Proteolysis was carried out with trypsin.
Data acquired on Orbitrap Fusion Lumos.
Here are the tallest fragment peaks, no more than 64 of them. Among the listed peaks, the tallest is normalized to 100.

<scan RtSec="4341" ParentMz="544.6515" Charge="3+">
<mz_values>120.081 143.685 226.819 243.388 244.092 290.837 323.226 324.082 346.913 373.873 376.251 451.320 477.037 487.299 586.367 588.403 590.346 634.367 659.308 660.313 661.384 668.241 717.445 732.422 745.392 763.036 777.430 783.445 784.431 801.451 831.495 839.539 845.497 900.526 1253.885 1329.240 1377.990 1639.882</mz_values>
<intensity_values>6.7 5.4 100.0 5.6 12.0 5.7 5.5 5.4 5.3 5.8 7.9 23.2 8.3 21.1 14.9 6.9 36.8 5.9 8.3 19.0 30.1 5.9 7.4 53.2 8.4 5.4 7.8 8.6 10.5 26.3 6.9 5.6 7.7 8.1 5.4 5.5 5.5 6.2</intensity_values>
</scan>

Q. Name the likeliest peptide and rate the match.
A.
  [+304.2071]-AVDAAVNTVAQIR (near certain)

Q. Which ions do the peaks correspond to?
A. b1+ at 376.251, y4+ at 487.299, y5+ at 586.367, b3+ at 590.346, b4+ at 661.384, b5+ at 732.422, y7-H2O+ at 783.445, y7-NH3+ at 784.431, y7+ at 801.451, b6+ at 831.495, y8+ at 900.526

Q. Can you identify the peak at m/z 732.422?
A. Ion: b5+. m/z: 732.422. Corresponds to the first 5 residues (AVDAA), charge 1+.

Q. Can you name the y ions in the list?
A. y4, y5, y7 and y8.

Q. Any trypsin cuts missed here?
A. Count: 0.